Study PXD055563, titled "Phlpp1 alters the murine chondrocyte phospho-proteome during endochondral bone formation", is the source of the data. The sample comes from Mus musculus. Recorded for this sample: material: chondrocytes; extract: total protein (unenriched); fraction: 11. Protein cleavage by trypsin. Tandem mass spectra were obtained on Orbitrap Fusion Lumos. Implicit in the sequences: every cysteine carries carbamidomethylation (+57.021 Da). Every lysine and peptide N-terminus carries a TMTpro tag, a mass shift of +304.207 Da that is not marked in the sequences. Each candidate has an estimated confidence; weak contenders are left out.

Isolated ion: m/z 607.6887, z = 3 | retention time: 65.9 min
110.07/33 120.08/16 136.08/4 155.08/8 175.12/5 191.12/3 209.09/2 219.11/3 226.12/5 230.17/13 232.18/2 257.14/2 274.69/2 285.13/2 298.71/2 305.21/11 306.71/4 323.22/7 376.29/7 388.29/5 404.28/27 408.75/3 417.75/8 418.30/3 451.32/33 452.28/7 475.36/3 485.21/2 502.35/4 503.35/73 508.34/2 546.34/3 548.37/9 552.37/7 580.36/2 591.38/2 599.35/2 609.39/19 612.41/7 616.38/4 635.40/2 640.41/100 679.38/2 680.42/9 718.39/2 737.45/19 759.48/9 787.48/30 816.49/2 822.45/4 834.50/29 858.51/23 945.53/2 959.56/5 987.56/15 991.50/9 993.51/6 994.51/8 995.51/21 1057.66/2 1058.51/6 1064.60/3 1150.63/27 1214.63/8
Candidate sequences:
1. VVHFAEPGAGTK, probability 99%
Mods: only the fixed ones; Elemental formula: C71[13C]14H135N17[15N]4O22; Monoisotopic mass: 1820.0442 Da; Backbone bonds with an ion: 11 of 11; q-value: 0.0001; Protein match: Unconventional myosin-XVIIIa (Myo18a, Q9JMH9); Protein positions: 253-264; Protein's organism: Mus musculus; Observed mass: 1820.044 Da
Annotated peaks: {"640.41": "b3", "503.35": "b2", "110.07": "imm(H)", "451.32": "y1", "787.48": "b4", "834.50": "y6", "404.28": "b1", "858.51": "b5", "609.39": "y3", "737.45": "y5", "120.08": "imm(F)", "987.56": "b6", "305.21": "intact tag", "759.48": "a4", "680.42": "y4", "155.08": "int PG", "417.75": "y6^2", "552.37": "y2", "612.41": "a3", "376.29": "a1", "959.56": "a6", "226.12": "int PGA", "219.11": "int FA", "408.75": "y6-H2O^2", "475.36": "a2", "191.12": "int FA-CO", "591.38": "y3-H2O", "945.53": "y7-H2O", "285.13": "int HF", "485.21": "int HFAE", "816.49": "y6-H2O", "257.14": "int HF-CO"}